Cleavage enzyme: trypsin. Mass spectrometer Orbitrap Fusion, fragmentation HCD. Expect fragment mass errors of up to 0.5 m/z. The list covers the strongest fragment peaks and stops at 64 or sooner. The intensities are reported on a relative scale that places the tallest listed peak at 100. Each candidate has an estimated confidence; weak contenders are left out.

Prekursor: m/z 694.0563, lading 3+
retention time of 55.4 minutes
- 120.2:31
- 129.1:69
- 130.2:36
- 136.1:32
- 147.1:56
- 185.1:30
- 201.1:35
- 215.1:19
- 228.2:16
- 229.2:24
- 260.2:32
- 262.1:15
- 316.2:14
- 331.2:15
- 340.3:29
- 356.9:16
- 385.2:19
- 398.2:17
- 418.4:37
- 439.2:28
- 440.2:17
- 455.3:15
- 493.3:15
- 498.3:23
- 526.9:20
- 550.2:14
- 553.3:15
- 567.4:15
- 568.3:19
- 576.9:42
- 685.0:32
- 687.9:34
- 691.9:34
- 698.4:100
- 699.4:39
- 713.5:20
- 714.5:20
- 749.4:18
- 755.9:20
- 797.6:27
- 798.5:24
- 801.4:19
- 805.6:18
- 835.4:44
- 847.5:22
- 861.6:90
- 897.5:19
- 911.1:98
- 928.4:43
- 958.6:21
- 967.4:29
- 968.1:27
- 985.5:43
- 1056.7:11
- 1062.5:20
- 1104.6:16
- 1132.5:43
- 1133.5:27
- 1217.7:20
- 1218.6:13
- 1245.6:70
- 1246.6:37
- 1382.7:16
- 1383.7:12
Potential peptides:
1. RVELITTDGFLHPNQVLK, 99%
Modifications: none | Monoisotopic mass: 2079.1477 Da | Precursor mass error: -0.3 ppm | Explained intensity: 62% | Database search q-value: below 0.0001 | Measured neutral mass: 2079.147 Da
Peaks accounted for: y1 147.1, y2 260.2, y6 698.4, y7 835.4, y7(2+) 418.4, y10(2+) 576.9, y12(2+) 685.0, b3 385.2, b4 498.3, b6(2+) 356.9, b8 928.4, b9 985.5, b9(2+) 493.3, b10 1132.5, b11 1245.6, b12 1382.7, b12(2+) 691.9, b14(2+) 797.6, b15(2+) 861.6, b16(2+) 911.1, b17-H2O(2+) 958.6, a2 228.2, a1 or y1-H2O 129.1, prec-H2O(3+) 687.9, Imm-F 120.2, y6+i 699.4, b10+i 1133.5, b11+i 1246.6, b12+i 1383.7